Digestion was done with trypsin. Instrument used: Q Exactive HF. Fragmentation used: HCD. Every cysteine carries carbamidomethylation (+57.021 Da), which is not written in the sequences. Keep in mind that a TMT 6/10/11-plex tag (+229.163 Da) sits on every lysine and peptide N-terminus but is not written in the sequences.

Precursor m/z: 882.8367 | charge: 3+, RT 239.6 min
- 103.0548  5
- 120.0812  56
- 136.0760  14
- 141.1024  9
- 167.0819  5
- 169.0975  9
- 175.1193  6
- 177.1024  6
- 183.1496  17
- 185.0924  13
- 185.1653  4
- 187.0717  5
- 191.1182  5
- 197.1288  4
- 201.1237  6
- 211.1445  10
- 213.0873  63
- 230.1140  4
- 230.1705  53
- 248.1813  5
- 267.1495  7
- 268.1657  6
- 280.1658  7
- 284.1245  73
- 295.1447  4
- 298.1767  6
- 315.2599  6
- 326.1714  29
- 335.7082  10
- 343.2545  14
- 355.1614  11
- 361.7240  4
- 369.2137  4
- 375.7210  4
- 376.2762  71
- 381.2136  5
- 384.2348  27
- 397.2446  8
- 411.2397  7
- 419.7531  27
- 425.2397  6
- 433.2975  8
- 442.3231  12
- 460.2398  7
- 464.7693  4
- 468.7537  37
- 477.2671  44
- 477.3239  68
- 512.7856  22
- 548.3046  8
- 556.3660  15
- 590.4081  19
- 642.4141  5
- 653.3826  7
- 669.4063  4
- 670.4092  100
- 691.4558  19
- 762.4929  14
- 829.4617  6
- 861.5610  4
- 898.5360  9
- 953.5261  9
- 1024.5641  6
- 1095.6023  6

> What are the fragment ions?
376.28 [y1], 477.32 [y2], 590.41 [y3], 691.46 [y4], 762.49 [y5], 861.56 [y6], 343.25 [b1], 442.32 [b2], 556.37 [b3], 670.41 [b4], 953.53 [b7], 1024.56 [b8], 1095.60 [b9], 653.38 [b4-NH3], 315.26 [a1], 642.41 [a4], 284.12 [int. PAD], 326.17 [int. PDL], 355.16 [int. PADA], 425.24 [int. PDLV], 120.08 [imm F], 230.17 [whole tag]

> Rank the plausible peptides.
LVNNPADAAFFAPDLVATLTK
Match confidence: 0.99

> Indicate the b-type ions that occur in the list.
b1, b2, b3, b4, b7, b8 and b9.